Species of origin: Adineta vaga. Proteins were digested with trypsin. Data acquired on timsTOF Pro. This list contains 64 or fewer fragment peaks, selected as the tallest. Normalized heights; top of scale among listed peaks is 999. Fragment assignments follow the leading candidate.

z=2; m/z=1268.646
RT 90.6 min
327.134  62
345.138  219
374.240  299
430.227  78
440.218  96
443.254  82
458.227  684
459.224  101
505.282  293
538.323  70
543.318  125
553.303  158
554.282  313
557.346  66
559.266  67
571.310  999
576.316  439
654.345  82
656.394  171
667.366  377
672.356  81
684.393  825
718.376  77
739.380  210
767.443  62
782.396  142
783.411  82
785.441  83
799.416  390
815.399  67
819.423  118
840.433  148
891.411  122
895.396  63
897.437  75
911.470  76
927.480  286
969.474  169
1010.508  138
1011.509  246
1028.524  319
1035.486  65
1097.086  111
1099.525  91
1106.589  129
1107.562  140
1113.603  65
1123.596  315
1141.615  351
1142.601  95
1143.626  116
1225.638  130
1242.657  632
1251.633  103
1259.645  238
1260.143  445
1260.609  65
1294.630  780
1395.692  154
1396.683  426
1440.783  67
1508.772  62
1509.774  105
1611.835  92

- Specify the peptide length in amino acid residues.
  22 residues long.

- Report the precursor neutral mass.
  Taking the proton mass 1.00728 off the m/z and then multiplying by 2 gives 2535.277 Da.

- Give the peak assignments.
  b3-H2O 327.134
b3 345.138
y3 374.240
a4 430.227
b4-H2O 440.218
b4 458.227
y4 505.282
b5-H2O 553.303
b5-NH3 554.282
b5 571.310
y5 576.316
a6 656.394
b6-NH3 667.366
b6 684.393
y6 739.380
b7-NH3 782.396
b7 799.416
y7 840.433
b8 927.480
y8 969.474
b9-H2O 1010.508
b9-NH3 1011.509
b9 1028.524
b10-H2O 1123.596
b10 1141.615
b11-NH3 1225.638
b11 1242.657
p-H2O^2+ 1259.645
p-NH3^2+ 1260.143
y11 1294.630
y12 1395.692
y13 1508.772
y13 isotope 1509.774

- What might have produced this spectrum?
  QSEILIDQTITPVEETYAMLNK
Reliability: 0.99